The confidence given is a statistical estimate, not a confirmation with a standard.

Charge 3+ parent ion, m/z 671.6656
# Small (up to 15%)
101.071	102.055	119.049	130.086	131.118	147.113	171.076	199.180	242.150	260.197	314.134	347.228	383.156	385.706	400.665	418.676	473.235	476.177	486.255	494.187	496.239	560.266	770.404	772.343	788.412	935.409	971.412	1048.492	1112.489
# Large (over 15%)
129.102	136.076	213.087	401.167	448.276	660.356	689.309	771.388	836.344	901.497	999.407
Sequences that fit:
  KGGETSEM[+15.9949]YLIQPDTSIK (high)
Modifications: oxidation on M8
Formula: C86H141N21O32S
Precursor error: -1.1 ppm
Intensity explained: 87%
Backbone bonds with an ion: 12 of 17
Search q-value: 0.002
Protein: Fibrinogen beta chain (Fgb, Q8K0E8)
Location: 237-254
Taxon: Mus musculus
Observed mass: 2011.975 Da
Assignments:
147.113: y1
260.197: y2
347.228: y3
448.276: y4
660.356: y6
788.412: y7
901.497: y8
473.235: b5
560.266: b6
689.309: b7
836.344: b8
418.676: b8²⁺
999.407: b9
1112.489: b10
129.102: y1-H2O
130.086: y1-NH3
770.404: y7-H2O
771.388: y7-NH3
385.706: y7-H2O²⁺
772.343: b8-CH4SO
935.409: b9-CH4SO
1048.492: b10-CH4SO
971.412: a9
213.087: int. PD
242.150: int. IQ
314.134: int. PDT
401.167: int. PDTS
101.071: imm(Q)
102.055: imm(E)
136.076: imm(Y)

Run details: Origin (species): Mus musculus. Recorded for this sample: strain: CD1; material: plasma; extract: heparin-bound fraction; health: normal pancreas. The protein sample was treated with trypsin for digestion. Spectrometer: Q Exactive.